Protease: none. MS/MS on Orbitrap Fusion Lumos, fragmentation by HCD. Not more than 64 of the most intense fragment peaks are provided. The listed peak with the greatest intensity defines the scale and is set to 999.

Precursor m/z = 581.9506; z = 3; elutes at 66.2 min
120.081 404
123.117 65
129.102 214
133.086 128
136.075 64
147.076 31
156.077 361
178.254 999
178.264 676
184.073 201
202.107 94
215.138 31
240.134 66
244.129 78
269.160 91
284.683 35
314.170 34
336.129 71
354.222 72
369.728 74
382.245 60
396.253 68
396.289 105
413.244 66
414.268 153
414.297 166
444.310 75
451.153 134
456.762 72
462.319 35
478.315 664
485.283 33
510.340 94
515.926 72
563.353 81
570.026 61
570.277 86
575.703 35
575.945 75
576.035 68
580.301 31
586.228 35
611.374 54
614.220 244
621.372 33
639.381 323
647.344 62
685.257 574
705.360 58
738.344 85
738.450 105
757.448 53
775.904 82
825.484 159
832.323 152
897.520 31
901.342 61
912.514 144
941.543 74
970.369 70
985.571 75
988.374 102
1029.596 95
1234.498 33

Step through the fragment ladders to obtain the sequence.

The precursor at m/z 581.9506, charge 3+, has a neutral mass of 1742.830 Da.

y series, reading in from the C-terminus, initial value water plus a proton (19.018):
y1 156.077: +137.059 = H
y2 269.160: +113.083 = L/I
y3 382.245: +113.085 = L/I
y4 510.340: +128.095 = K
y5 639.381: +129.041 = E
y6 738.450: +99.069 = V
y7 825.484: +87.034 = S
y8 912.514: +87.030 = S
Going from the last y ion to the whole peptide (MH+): 831.32 = a stretch of undetermined residues

b series, N-terminal residue first, counted from a proton (1.007):
b(n) 336.129: +335.122 = a stretch of undetermined residues
b(n) 451.153: +115.024 = D
b(n) 614.220: +163.067 = Y
b(n) 685.257: +71.037 = A
b(n) 832.323: +147.066 = F
b(n) 1234.498: +402.175 = a stretch of undetermined residues

That gives [335.122]DYAFSSVEKLLH; these steps do not settle the rest. L is written for L/I.

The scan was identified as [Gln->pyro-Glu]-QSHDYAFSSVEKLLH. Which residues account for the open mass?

- [Gln->pyro-Glu]-QSH: calculated 335.123, observed 335.122
Peptide mass: 1742.826 Da (calculated).

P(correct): 99%
Interpreted peaks: 120.081 [F immonium], 136.075 [Y immonium], 156.077 [y1], 269.160 [y2], 336.129 [b3], 369.728 [y6++], 382.245 [y3], 413.244 [y7++], 451.153 [b4], 456.762 [y8++], 510.340 [y4], 515.926 [y13+++], 575.945 [precursor-H2O+++], 586.228 [a5], 614.220 [b5], 621.372 [y5-H2O], 639.381 [y5], 647.344 [y11++], 685.257 [b6], 738.344 [b13++], 738.450 [y6], 825.484 [y7], 832.323 [b7], 901.342 [b8-H2O], 912.514 [y8], 988.374 [b9-H2O], 1234.498 [b11]